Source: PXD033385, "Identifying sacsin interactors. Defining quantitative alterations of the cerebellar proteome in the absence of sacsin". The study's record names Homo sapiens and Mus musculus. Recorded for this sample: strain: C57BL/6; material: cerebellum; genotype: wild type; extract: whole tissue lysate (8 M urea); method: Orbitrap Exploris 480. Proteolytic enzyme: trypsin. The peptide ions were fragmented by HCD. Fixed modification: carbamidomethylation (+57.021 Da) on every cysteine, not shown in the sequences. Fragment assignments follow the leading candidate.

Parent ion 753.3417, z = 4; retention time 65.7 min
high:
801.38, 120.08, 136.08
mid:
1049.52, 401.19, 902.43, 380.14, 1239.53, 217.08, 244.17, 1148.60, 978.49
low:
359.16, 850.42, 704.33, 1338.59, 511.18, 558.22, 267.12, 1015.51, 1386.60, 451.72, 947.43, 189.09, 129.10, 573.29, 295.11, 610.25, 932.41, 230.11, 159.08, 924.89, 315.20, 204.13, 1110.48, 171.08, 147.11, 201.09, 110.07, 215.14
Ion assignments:
m/z 147.11: y1
m/z 244.17: y2
m/z 315.20: y3
m/z 573.29: y5
m/z 704.33: y6
m/z 801.38: y7
m/z 401.19: y7++
m/z 902.43: y8
m/z 451.72: y8++
m/z 1015.51: y9
m/z 217.08: b2
m/z 380.14: b3
m/z 511.18: b4
m/z 610.25: b5
m/z 924.89: b16++
m/z 129.10: y1-H2O
m/z 189.09: a2
m/z 201.09: int. AE
m/z 215.14: int. LT
m/z 267.12: int. YM-CO
m/z 295.11: int. YM
m/z 558.22: int. PMEEA
m/z 120.08: Imm-F
m/z 136.08: Imm-Y
Sequences that fit:
  TDYMVGSYGPRAEEYEFLTPMEEAPK (0.99)
Modifications: none
Chemical formula: C134H196N30O45S2
Precursor error: -1.2 ppm
Intensity explained: 72%
Cleavages seen: 13 of 25
Species: Mus musculus
Likely also present: SAAEVAQDVFDAVGK, 2+, precursor 753.88. Ions: b2 159.08, y2 204.13, b3 230.11, b4 359.16, y8 850.42, y9 978.49, y10 1049.52, y11 1148.60